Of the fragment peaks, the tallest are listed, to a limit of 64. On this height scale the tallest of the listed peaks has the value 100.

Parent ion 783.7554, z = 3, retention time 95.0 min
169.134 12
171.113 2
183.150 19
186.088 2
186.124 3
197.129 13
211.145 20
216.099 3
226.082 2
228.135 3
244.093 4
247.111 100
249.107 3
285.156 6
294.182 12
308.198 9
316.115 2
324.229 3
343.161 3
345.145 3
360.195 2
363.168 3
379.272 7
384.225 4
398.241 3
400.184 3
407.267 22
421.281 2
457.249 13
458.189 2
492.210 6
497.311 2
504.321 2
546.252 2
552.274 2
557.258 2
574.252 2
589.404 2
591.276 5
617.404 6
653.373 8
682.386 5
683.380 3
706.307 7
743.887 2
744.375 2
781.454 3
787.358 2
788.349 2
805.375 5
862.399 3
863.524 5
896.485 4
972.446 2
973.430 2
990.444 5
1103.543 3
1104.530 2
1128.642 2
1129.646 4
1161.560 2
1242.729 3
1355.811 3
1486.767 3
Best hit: FTNEVDVGQIGINVPIPVPLPM
Assignment confidence: very strong
Intensity explained: 82%
Backbone bonds with an ion: 13 of 21
Observed mass: 2348.244 Da
Order not shown by the fragments: F1-N3, G11-V14, P15-I16, P17-V18, P21-M22
Peak identities: 247.111: y2 | 360.195: y3 | 457.249: y4 | 653.373: y6 | 363.168: b3 | 492.210: b4 | 591.276: b5 | 706.307: b6 | 805.375: b7 | 862.399: b8 | 990.444: b9 | 1103.543: b10 | 1486.767: b14 | 574.252: b5-NH3 | 787.358: b7-H2O | 788.349: b7-NH3 | 972.446: b9-H2O | 973.430: b9-NH3 | 169.134: internal VP-CO | 171.113: internal IG | 183.150: internal PI-CO | 186.088: internal GQ | 197.129: internal VP | 211.145: internal PI | 216.099: internal TN | 226.082: internal NE-H2O | 228.135: internal IN | 244.093: internal NE | 285.156: internal VGQ | 294.182: internal PVP | 308.198: internal PIP | 343.161: internal NEV | 384.225: internal GINV | 398.241: internal VGQI | 400.184: internal DVGQ | 407.267: internal VPIP | 458.189: internal NEVD | 504.321: internal PIPVP | 617.404: internal PIPVPL

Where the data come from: The proteins had been digested by trypsin. These are HCD spectra.